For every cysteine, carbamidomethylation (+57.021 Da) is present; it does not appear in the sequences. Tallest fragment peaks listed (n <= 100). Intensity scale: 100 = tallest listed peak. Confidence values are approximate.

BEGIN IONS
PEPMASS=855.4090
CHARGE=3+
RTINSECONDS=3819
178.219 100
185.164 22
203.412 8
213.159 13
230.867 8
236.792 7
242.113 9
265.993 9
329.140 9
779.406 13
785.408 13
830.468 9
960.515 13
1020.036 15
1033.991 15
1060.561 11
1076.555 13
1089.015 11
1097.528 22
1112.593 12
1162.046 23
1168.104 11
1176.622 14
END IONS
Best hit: [+42.0106]-AQEEEDVRDYNLTEEQK[+114.0429]AIK (tentative)
Explained peaks: 242.113 is b2+; 830.468 is y6+; 1060.561 is y8+; 1089.015 is y17-NH3++; 1097.528 is y17++; 1162.046 is y18++

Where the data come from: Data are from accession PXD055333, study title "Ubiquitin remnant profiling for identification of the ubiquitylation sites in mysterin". Derived from Homo sapiens. Sample details: strain: HEK293T; material: cells; genotype: mysterin wild type overexpression; extract: K-ε-GG ubiquitin remnant peptide enrichment. The peptides result from digestion with trypsin. These are HCD spectra acquired on Orbitrap Fusion Lumos.